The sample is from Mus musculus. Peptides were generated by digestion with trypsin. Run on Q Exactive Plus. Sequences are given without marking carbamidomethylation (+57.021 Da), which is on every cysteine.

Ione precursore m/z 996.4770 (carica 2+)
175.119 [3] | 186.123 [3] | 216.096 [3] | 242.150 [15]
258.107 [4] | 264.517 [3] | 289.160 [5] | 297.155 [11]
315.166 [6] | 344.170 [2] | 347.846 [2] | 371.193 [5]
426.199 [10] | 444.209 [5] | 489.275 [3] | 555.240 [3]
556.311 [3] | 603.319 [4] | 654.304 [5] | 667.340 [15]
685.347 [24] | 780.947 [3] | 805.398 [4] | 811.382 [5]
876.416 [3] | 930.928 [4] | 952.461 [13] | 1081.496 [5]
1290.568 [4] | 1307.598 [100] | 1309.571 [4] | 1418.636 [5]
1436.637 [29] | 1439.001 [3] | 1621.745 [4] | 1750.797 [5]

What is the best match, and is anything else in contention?
IQEGKEPEEFW(ox)NSLGGR (high, 90%)

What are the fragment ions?
175.12 y1, 289.16 y3, 489.28 y5, 603.32 y6, 805.40 y7, 952.46 y8, 1081.50 y9, 1307.60 y11, 654.30 y11++, 1436.64 y12, 1621.75 y14, 811.38 y14++, 1750.80 y15, 242.15 b2, 371.19 b3, 556.31 b5, 685.35 b6, 1290.57 y11-NH3, 1418.64 y12-H2O, 930.93 y16-H2O++, 667.34 b6-H2O, 186.12 internal GK, 258.11 internal QE, 297.16 internal EGK-H2O, 315.17 internal EGK, 444.21 internal EGKE

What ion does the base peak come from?
Ion: y11. m/z: 1307.598. Corresponds to the last 11 residues (PEEFWNSLGGR), charge 1+.

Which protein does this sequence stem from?
Scinderin (Scin, Q60604), residues 580 to 596.

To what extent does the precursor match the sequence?
+0.5 ppm, based on a calculated m/z of 996.4765.

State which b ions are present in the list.
b2, b3, b5 and b6.